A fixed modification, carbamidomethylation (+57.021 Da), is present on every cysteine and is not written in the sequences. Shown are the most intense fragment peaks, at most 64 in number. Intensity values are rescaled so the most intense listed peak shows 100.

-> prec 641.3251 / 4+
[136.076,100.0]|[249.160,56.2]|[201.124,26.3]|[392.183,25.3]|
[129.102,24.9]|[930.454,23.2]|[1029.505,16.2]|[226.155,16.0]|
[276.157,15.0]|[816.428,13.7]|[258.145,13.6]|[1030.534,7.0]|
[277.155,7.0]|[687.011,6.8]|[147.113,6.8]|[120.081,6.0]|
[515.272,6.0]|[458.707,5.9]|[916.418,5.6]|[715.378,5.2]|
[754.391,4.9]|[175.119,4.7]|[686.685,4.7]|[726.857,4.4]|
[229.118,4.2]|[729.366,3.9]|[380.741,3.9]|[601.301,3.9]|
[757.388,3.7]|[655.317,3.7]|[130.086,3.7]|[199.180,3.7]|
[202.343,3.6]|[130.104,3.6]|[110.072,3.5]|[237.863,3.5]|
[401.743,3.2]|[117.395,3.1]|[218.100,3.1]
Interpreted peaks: y1 +K 147.113, y2 +E 276.157, y6 715.378, y7 +T 816.428, y8 +N 930.454, y9²⁺ +V 515.272, y13²⁺ 729.366, y18²⁺ 1029.505, y18³⁺ 686.685, b2 +YL 277.155, b3 +D 392.183, y1-H2O 129.102, y1-NH3 130.086, y2-H2O 258.145, a2 249.160, internal LD-CO 201.124, internal PK 226.155, internal LD 229.118, internal PKM[Oxidation]LD 601.301, immonium Y 136.076, y1-H2O M+1 130.104
Peptide: YLDIPKM[Oxidation]LDAEDIVNTARPDEK, probability 0.90
Modifications: oxidation on M7 | Intensity explained: 82% | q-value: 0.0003 | Source protein: Alpha-actinin-4 (ACTN4, O43707) | Location: 234-255

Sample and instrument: Sample origin: Homo sapiens. Experimental condition: run type: fraction series; material: kidney cortex biopsy, pooled; fraction: gel slice 07. Digestion was done with trypsin. MS/MS acquired on Q Exactive HF.